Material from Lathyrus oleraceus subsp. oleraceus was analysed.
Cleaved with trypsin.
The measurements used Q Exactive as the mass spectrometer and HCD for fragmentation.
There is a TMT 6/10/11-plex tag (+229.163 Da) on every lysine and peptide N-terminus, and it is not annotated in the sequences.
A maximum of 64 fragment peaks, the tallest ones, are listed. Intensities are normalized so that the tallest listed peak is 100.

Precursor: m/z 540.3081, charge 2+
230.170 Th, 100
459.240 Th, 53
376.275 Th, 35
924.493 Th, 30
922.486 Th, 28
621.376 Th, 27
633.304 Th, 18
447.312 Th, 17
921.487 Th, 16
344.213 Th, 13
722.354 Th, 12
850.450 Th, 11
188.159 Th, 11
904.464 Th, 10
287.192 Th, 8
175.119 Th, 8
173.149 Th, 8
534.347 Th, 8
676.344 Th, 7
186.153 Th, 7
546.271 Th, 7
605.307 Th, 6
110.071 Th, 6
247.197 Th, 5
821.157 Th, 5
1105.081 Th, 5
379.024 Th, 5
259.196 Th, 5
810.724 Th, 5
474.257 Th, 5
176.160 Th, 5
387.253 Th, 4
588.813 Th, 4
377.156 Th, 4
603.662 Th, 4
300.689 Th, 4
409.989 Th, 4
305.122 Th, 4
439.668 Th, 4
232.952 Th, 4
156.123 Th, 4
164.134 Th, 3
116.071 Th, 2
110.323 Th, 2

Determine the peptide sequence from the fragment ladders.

The precursor sits at m/z 540.3081 with charge 2+, so the neutral mass is 1078.602 Da.

y series, reading in from the C-terminus, initial value water plus a proton (19.018):
y1 376.275: +357.257 = K(+229.16)
y2 447.312: +71.037 = A
y3 534.347: +87.035 = S
y4 621.376: +87.029 = S
Final y -> MH+: 458.23 = a gap, perhaps D + N, after taking off the terminal +229.16

b ladder as read from the N-terminus, with a proton (1.007) as the base:
b1 287.192: +286.185 = G with the terminal +229.16
b2 344.213: +57.021 = G
b3 459.240: +115.027 = D
b4 546.271: +87.031 = S
b5 633.304: +87.033 = S
Mass difference, last b ion to MH+ minus H2O: 428.29 = a gap, perhaps A + K(+229.16)

Answer: the peptide is GGDSSAK, with calculated mass 1078.602 Da.

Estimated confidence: 99%
Fragment ions: y1 = 376.28; y2 = 447.31; y3 = 534.35; y4 = 621.38; b1 = 287.19; b2 = 344.21; b3 = 459.24; b4 = 546.27; b5 = 633.30; a1 = 259.20; a5 = 605.31; cleaved tag = 230.17